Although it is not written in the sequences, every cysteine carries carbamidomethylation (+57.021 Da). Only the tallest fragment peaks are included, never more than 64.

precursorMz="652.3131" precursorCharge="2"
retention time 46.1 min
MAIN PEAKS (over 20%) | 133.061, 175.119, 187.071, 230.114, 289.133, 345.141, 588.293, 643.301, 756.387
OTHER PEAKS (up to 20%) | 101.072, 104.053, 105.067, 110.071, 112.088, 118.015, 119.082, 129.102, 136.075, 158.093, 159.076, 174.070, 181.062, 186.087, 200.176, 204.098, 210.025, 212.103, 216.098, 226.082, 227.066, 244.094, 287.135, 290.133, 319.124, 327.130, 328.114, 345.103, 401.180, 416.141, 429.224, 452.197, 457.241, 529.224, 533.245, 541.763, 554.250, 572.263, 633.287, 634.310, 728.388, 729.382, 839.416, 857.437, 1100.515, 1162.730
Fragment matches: 133.061 = y1 +N, 204.098 = y2 +A, 319.124 = y3 +D, 457.241 = b4, 572.263 = b5 +D, 643.301 = b6 +A, 756.387 = b7 +I, 857.437 = b8 +T, 429.224 = b8²⁺, 1100.515 = b10 +QD, 186.087 = y2-H2O, 187.071 = y2-NH3, 554.250 = b5-H2O, 839.416 = b8-H2O, 541.763 = b10-H2O²⁺, 200.176 = a2, 728.388 = a7, 327.130 = internal-TQD-H2O, 345.103 = internal-NDD, 345.141 = internal-TQD, 416.141 = internal-NDDA, 101.072 = imm Q
Shortlist:
* KVNDDAITQDAN 0.99
Mods: none | Molecular formula: C52H86N16O23 | Monoisotopic mass: 1302.6052 Da | Precursor mass error: +5.0 ppm | Explained intensity: 52% | Cleavages seen: 8 of 11 | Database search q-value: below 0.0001 | Protein's organism: Glycine max | Order not shown by the fragments: K1-D4

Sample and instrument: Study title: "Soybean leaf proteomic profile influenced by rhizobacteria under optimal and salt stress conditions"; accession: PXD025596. The sample under study is from Glycine max. Sample conditions: material: leaf; setting: growth chamber, vermiculite; time: 28 days after planting. Protease used: trypsin. Note that the instrument was Q Exactive HF.